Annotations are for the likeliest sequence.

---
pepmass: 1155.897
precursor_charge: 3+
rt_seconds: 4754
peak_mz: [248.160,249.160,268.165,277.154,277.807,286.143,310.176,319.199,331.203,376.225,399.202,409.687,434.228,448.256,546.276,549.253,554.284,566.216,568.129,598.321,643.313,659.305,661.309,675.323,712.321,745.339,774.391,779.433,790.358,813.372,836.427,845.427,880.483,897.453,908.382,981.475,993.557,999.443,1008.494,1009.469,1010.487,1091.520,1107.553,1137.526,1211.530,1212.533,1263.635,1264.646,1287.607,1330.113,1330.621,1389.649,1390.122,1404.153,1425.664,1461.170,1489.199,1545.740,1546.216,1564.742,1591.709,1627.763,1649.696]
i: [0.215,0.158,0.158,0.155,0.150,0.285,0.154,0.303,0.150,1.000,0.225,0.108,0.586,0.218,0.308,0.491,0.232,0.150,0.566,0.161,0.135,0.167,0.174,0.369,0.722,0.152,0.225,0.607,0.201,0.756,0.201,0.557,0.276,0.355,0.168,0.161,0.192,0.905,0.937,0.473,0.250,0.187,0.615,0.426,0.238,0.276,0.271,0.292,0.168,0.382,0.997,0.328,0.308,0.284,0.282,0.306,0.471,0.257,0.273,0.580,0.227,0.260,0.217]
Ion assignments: y4 at 546.276; y5 +E at 675.323; y6 +V at 774.391; y7 +A at 845.427; y8 +Y at 1008.494; y9 +V at 1107.553; y9++ at 554.284; y11 +GV at 1263.635; y14 +GDE at 1564.742; y26++ at 1389.649; y29++ +GAA at 1489.199; y30++ +L at 1545.740; b3 +VLY at 376.225; b17++ at 836.427; int EGV at 286.143; y11 13C at 1264.646
Peptide call: VLYLGAANGTSVSHVSDMVGDEGVVYAVEFSHR - 90%
Formula: C152H233N41O50S
Monoisotopic mass: 3464.6671 Da
Intensity explained: 32%
Backbone bonds with an ion: 12 of 32
Species: Plasmodium falciparum
Measured neutral mass: 3464.669 Da

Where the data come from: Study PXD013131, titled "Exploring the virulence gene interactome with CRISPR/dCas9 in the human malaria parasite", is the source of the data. Species: Plasmodium falciparum 3D7. Protein cleavage by trypsin. Instrument used: Q Exactive HF-X. Fragmentation used: HCD.